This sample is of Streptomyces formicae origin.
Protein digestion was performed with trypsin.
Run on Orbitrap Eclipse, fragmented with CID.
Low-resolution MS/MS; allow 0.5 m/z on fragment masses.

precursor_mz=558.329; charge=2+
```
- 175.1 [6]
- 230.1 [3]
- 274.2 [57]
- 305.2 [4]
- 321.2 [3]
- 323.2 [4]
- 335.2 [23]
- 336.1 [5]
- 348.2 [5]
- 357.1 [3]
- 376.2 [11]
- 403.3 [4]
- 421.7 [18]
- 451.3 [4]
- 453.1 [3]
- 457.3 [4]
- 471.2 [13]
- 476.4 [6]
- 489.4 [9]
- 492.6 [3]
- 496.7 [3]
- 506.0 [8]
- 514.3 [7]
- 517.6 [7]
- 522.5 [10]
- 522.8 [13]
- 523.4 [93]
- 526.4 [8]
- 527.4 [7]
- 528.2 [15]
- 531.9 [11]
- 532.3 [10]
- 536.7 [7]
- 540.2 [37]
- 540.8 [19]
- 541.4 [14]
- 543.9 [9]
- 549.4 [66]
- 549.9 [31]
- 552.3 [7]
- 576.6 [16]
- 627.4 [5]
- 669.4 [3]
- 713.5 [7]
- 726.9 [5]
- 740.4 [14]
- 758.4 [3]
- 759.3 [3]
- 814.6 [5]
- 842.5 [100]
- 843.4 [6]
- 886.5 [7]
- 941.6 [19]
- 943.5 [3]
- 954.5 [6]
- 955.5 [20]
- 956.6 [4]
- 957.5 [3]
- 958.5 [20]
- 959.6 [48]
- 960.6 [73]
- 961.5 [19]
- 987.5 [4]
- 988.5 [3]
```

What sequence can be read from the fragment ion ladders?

With a charge of 2+, the precursor at m/z 558.329 amounts to 1114.643 Da as a neutral molecule.

y ions: C-terminus first, starting mass water plus a proton (19.018):
y1 175.1: +156.1 = R
y2 274.2: +99.1 = V
y3 403.3: +129.1 = E
y4 540.2: +136.9 = H
y5 627.4: +87.2 = S
y6 740.4: +113.0 = L/I
From the last y ion up to MH+: 375.3 = A with the terminal +304.21

b series, N-terminal residue first, counted from a proton (1.007):
b1 376.2: +375.2 = A with the terminal +304.21
b2 489.4: +113.2 = L/I
b4 713.5: +224.1 = a gap (could be H + S, in either order)
b5 842.5: +129.0 = E
b6 941.6: +99.1 = V
Whole peptide (MH+, less water) minus the last b ion: 156.0 = R

Matched to [+304.2071]-ALSHEVR, 1114.642 Da calc. The mass differences alone cannot distinguish L from I.

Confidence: 99%
Explained peaks: 175.1 -> y1 | 274.2 -> y2 | 403.3 -> y3 | 540.2 -> y4 | 627.4 -> y5 | 740.4 -> y6 | 376.2 -> b1 | 489.4 -> b2 | 713.5 -> b4 | 842.5 -> b5 | 421.7 -> b5++ | 941.6 -> b6 | 471.2 -> b6++ or b2-H2O | 549.4 -> prec-H2O++ | 843.4 -> b5 M+1